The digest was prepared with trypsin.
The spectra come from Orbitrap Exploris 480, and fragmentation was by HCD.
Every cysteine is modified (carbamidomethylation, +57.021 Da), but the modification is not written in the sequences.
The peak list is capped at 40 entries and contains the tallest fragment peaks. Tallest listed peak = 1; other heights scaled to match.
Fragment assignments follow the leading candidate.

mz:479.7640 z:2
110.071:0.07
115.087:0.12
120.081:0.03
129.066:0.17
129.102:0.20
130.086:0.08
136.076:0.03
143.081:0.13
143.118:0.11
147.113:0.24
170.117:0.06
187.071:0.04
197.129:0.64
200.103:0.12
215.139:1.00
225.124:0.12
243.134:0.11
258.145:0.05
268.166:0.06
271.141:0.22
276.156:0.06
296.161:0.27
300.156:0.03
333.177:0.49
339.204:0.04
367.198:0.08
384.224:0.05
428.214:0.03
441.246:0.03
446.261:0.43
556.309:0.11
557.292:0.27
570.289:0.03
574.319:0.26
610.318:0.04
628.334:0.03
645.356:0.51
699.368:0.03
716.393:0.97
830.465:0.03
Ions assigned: 115.087 is int. AA-CO | 129.102 is y1-H2O | 130.086 is y1-NH3 | 143.081 is int. AA | 147.113 is y1 | 187.071 is int. GE | 200.103 is int. AQ | 215.139 is a2 | 225.124 is b2-H2O | 243.134 is b2 | 258.145 is y2-H2O | 271.141 is int. AAQ | 276.156 is y2 | 296.161 is b3-H2O | 300.156 is int. IGE | 333.177 is y3 | 367.198 is b4-H2O | 384.224 is int. IAAQ | 428.214 is int. QIGE | 446.261 is y4 | 556.309 is y5-H2O | 557.292 is y5-NH3 | 574.319 is y5 | 628.334 is y6-NH3 | 645.356 is y6 | 699.368 is y7-NH3 | 716.393 is y7
Match: EIAAQIGEK (very high, 99%)
Modifications: none; Elemental formula: C41H71N11O15; Calculated mass: 957.5131 Da; Intensity explained: 82%